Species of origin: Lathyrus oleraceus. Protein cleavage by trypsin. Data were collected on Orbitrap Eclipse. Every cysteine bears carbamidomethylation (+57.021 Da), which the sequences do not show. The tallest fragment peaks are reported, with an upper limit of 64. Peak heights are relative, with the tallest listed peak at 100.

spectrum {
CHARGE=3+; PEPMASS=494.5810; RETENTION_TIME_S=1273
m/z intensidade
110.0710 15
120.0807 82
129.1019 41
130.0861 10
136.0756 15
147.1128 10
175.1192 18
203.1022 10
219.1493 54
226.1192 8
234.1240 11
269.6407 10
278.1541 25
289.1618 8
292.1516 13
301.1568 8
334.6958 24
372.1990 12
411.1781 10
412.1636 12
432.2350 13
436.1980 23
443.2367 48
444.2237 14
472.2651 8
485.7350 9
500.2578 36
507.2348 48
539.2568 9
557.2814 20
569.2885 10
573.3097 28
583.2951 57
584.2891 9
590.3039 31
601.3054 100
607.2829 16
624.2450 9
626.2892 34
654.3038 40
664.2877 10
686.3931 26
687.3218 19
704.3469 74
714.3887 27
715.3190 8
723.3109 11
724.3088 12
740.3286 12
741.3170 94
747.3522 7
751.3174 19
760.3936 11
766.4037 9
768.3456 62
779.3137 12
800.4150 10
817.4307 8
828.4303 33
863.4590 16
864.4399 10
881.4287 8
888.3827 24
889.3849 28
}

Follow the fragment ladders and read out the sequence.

The precursor at m/z 494.5810, charge 3+, has a neutral mass of 1480.721 Da.

Take water plus a proton (19.018) as the start and read the y series from the C-terminus:
y1 175.1192: +156.1014 = R
y2 289.1618: +114.0426 = N
y3 436.1980: +147.0362 = M(+15.99)
y4 507.2348: +71.0368 = A
y5 654.3038: +147.0690 = F
y6 768.3456: +114.0418 = N
y7 881.4287: +113.0831 = L/I
From the last y ion up to MH+: 600.30 = unidentified residues

b ladder (N-terminus first), start = proton (1.007):
b? 443.2367: +442.2294 = unidentified residues
b? 500.2578: +57.0211 = G
b? 601.3054: +101.0476 = T
b? 714.3887: +113.0833 = L/I
b? 828.4303: +114.0416 = N

From these steps alone: <442.2294>GTLNFAM(+15.99)NR. L stands for leucine or isoleucine, which have the same mass.

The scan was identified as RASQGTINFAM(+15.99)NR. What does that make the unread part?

442.2294: RASQ, 442.229 by calculation
Whole peptide: calculated 1480.720 Da, measured 1480.721.

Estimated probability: 0.99
Peak annotations:
Imm-F	120.0807
y1	175.1192
y2	289.1618
b6-H2O++	292.1516
b6++	301.1568
y3-CH4SO	372.1990
y3	436.1980
b4	443.2367
a5	472.2651
b5	500.2578
y4	507.2348
a6	573.3097
b6-H2O	583.2951
y5-CH4SO	590.3039
b6	601.3054
y5	654.3038
a7	686.3931
y6-CH4SO	704.3469
b7	714.3887
y6-NH3	751.3174
y6	768.3456
y7-CH4SO	817.4307
b8	828.4303
y7	881.4287
Looks chimeric with: VFDSSYNR/2 at m/z 494.23, with y4 539.2568, y5 626.2892, y6 741.3170, y7 888.3827